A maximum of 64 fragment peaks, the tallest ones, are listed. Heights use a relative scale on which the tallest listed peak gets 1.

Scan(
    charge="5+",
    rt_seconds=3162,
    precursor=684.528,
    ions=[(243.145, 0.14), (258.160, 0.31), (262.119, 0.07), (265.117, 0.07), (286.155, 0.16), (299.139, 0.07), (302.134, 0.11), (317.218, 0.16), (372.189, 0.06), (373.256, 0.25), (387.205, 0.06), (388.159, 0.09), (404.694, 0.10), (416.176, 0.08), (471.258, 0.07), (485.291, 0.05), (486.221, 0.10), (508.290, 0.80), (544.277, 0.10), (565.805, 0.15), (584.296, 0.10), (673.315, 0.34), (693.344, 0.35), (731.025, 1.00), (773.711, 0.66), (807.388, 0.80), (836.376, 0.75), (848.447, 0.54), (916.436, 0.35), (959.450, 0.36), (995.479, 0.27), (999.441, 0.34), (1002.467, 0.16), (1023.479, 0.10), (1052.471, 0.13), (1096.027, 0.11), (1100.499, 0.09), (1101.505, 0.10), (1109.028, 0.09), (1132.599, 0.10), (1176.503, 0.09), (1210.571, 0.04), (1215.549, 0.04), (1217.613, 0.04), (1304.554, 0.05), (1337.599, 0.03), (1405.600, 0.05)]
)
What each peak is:
243.15: internal NK
265.12: internal YT
302.13: b3+
317.22: y3+
372.19: internal NKE
416.18: b4+
471.26: y9-NH3++
508.29: y10++
544.28: b5+
565.81: y11++
673.32: b6+
731.03: y20+++
773.71: y21+++
807.39: y22+++
836.38: b7+
999.44: b8+
1096.03: y20++
1100.50: b9+
1101.51: b18++
1210.57: y22++
1217.61: y12+
Matches:
- SDVNKEYYTQNMEREISNSDGTRPVGMLGK (prob. 0.90)
Calculated mass: 3417.5929 Da; Share of listed intensity explained: 60%; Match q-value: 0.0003; From protein: Pre-mRNA-splicing factor RBM22 (Rbm22, Q8BHS3); Residues: 110-139; Species: Mus musculus; Observed mass: 3417.604 Da

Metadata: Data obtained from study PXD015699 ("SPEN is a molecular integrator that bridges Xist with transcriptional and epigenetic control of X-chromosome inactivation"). Source species: Mus musculus. Conditions of this sample: material: nuclear extract; extract: GFP-trap immunoprecipitate. The peptides result from digestion with trypsin. Measured on Q Exactive HF-X (HCD).